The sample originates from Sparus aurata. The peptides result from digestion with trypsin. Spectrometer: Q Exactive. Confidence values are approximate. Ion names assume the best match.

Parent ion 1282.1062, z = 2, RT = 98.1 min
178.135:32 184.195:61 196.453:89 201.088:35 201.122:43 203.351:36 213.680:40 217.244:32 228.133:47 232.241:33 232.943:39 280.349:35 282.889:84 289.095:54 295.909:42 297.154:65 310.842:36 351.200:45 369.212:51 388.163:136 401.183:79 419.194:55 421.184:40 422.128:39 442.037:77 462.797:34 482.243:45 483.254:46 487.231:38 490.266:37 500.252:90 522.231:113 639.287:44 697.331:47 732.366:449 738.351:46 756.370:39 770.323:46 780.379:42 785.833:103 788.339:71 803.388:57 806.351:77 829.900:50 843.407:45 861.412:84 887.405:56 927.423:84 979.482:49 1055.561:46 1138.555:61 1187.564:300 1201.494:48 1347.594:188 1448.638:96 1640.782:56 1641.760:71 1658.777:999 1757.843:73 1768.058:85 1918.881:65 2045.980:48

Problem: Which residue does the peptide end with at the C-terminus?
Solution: Lysine, symbol K.

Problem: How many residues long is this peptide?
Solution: A total of 22 residues.

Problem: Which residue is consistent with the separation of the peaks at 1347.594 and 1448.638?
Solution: With a residue mass of 101.048, threonine (T) matches the gap of 101.044.

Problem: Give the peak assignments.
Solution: [(421.184, "y3"), (522.231, "y4"), (732.366, "y6"), (861.412, "y7"), (1187.564, "y10"), (1347.594, "y11"), (1448.638, "y12"), (1658.777, "y14"), (829.900, "y14^2+"), (1757.843, "y15"), (201.122, "b2"), (419.194, "b4"), (806.351, "b7"), (1641.760, "y14-17"), (401.183, "b4-18"), (500.252, "b5-18"), (788.339, "b7-18"), (887.405, "b8-18"), (228.133, "internal-VQ"), (289.095, "internal-QC[+57.0215]"), (388.163, "internal-VQC[+57.0215]"), (487.231, "internal-VQC[+57.0215]V")]

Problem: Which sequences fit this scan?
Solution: VTMSVQC[+57.0215]VPLTC[+57.0215]PTQEPITC[+57.0215]NK
How sure: 0.99

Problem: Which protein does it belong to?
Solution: Mucin-2-like (A0A671WQB2), residues 2580 to 2601; number of other genes with the same peptide: 1.

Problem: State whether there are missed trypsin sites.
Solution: None.

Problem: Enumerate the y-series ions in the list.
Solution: y3, y4, y6, y7, y10, y11, y12, y14 and y15.